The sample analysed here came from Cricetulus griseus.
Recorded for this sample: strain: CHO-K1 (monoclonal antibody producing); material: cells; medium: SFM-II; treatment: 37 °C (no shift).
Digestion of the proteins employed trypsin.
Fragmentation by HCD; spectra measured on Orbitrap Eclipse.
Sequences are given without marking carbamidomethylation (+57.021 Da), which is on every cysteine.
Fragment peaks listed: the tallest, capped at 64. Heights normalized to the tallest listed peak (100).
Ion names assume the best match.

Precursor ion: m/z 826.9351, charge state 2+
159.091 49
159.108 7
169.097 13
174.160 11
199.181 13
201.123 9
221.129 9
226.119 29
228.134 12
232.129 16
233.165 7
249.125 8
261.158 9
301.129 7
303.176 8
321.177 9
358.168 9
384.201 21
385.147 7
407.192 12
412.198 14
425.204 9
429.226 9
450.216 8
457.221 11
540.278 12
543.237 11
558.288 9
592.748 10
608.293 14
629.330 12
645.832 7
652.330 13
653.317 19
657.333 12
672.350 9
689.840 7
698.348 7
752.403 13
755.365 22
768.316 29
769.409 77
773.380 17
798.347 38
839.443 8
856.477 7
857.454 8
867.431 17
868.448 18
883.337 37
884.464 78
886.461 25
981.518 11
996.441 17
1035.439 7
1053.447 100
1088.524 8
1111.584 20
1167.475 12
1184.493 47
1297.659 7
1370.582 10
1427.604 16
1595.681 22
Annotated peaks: y2 at 232.129, y6 at 672.350, y7 at 769.409, b2 at 301.129, b4 at 457.221, b6 at 657.333, b8 at 884.464, b9 at 981.518, y4-NH3 at 429.226, b7-H2O at 752.403, b8-NH3 at 867.431, b12-H2O^2 at 645.832, internal PPET at 425.204, internal PPETLN at 652.330
Best match: YHGVSLLNPPETLNV, 90%
Mods: none
Formula: C75H117N19O23
Monoisotopic mass: 1651.8570 Da
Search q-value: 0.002
Observed mass: 1651.856 Da